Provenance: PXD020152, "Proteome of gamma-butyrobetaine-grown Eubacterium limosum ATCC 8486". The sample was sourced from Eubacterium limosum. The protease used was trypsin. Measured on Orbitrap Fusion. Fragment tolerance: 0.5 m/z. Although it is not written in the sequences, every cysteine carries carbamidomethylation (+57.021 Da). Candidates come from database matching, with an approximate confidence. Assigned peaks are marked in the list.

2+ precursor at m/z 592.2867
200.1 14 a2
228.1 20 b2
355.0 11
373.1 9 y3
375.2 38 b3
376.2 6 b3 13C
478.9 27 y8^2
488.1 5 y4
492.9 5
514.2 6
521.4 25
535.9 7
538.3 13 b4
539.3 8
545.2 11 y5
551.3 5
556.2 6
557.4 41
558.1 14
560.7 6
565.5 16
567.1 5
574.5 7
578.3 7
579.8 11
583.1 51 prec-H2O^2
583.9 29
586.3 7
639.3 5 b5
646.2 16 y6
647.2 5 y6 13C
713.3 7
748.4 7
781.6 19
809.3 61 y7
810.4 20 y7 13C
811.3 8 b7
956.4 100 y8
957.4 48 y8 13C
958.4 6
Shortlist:
* NLFYTGDPEK (99%)
Mods: none
Precursor mass error: +2.7 ppm
Neutral mass: 1182.559 Da
Order not shown by the fragments: N1-L2, P8-K10